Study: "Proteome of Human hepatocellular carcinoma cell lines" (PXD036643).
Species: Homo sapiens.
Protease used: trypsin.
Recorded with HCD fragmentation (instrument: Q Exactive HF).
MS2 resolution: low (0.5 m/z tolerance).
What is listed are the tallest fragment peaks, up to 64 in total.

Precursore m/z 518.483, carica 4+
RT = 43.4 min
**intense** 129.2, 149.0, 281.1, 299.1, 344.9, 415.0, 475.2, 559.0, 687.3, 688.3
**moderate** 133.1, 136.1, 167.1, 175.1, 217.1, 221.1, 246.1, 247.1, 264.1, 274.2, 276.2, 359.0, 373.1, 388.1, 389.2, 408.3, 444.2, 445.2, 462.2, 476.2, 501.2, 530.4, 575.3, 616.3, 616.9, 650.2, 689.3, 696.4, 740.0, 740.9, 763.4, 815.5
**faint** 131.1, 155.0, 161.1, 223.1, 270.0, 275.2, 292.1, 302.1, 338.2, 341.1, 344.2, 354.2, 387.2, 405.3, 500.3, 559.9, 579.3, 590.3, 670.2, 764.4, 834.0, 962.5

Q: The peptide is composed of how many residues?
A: The peptide is 17 residues long.

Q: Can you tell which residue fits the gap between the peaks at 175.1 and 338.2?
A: Spacing 163.1 -> tyrosine (Y), residue mass 163.1.

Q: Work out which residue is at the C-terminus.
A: Arginine [R].

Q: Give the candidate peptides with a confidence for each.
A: QYLGMSC(+57.02)DGPFKPDHYR
Reliability: almost certain, 99%

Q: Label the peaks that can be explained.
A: y1 +R = 175.1, y2 +Y = 338.2, y3 +H = 475.2, y4 +D = 590.3, y5 +P = 687.3, y5(2+) = 344.2, y6 +K = 815.5, y6(2+) = 408.3, y7 +F = 962.5, y8(2+) +P = 530.4, y9(2+) +G = 559.0, y9(3+) = 373.1, y10(2+) +D = 616.3, y11(2+) +C(+57.02) = 696.4, y12(2+) +S = 740.0, y14(2+) +GM = 834.0, b2 +QY = 292.1, b3 +L = 405.3, b4 +G = 462.2, y5-NH3 = 670.2, b3-H2O = 387.2, b3-NH3 = 388.1, b4-H2O = 444.2, b5-H2O = 575.3, a2 = 264.1, immonium Y = 136.1, y3 M+1 = 476.2, y5 M+1 = 688.3

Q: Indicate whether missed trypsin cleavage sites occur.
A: Count: 0.

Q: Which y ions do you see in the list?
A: y1, y2, y3, y4, y5, y6, y7, y8, y9, y10, y11, y12 and y14.

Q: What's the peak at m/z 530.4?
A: The signal at m/z 530.4 corresponds to y8(2+), namely the last 8 residues (PFKPDHYR), charge 2+.

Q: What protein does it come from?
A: Adenosylhomocysteinase (AHCY, P23526), residues 415 to 431.